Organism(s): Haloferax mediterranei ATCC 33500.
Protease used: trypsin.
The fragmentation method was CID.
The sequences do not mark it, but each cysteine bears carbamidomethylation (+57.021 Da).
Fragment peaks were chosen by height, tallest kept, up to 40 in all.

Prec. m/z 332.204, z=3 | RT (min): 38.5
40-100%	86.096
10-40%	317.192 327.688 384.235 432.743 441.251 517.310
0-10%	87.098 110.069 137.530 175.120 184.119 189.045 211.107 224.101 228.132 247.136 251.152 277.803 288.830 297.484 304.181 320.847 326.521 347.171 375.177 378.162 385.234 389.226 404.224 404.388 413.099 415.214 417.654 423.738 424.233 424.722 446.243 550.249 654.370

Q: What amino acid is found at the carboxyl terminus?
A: It is arginine (R).

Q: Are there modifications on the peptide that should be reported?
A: The answer is no.

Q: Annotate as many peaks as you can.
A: {"y1 +R": 175.120, "y3 +TQ": 404.224, "y4 +L": 517.310, "y5 +H": 654.370, "y5²⁺": 327.688, "y6²⁺ +L": 384.235, "y7²⁺ +N": 441.251, "b2 +LN": 228.132, "y7-NH3²⁺": 432.743, "b2-NH3": 211.107, "precursor-NH3³⁺": 326.521, "int. LH": 251.152, "immonium L/I": 86.096, "immonium H": 110.069, "immonium L/I isotope": 87.098}

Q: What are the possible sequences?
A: LNLHLTQR (fairly confident, 90%)

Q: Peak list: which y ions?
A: y1, y3, y4, y5, y6 and y7.